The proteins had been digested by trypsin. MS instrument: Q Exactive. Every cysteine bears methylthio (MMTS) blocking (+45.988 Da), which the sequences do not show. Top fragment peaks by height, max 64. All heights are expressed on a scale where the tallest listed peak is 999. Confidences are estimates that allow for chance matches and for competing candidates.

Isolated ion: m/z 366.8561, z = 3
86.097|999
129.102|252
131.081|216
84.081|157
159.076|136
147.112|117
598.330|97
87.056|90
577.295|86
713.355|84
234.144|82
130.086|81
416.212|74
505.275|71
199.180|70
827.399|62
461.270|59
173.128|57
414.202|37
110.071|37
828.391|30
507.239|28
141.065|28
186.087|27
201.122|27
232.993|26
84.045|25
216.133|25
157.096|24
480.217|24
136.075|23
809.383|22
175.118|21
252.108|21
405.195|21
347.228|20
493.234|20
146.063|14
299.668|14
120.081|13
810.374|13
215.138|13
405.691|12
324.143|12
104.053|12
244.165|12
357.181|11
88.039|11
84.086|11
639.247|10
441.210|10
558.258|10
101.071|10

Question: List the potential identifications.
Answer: ISANN(deam)HNISK [99%]

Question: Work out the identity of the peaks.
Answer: [(84.081, "immonium K-NH3"), (86.097, "immonium L/I"), (87.056, "immonium N"), (110.071, "immonium H"), (129.102, "y1-H2O"), (130.086, "y1-NH3"), (131.081, "int. SA-CO"), (141.065, "int. SA-H2O"), (147.112, "y1"), (159.076, "int. SA"), (173.128, "a2"), (186.087, "int. AN"), (201.122, "b2"), (216.133, "y2-H2O"), (234.144, "y2"), (244.165, "a3"), (252.108, "int. HN"), (299.668, "y5(2+)"), (347.228, "y3"), (357.181, "y6(2+)"), (405.195, "y7-H2O(2+)"), (405.691, "y7-NH3(2+)"), (414.202, "y7(2+)"), (441.210, "y8-NH3(2+)"), (461.270, "y4"), (480.217, "int. N(deam)HNI"), (493.234, "y9(2+)"), (598.330, "y5"), (713.355, "y6"), (809.383, "y7-H2O"), (810.374, "y7-NH3"), (827.399, "y7")]

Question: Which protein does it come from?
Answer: Very-long-chain enoyl-CoA reductase (TSC13, Q99190), residues 32 to 41.

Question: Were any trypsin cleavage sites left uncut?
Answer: Missed sites: 0.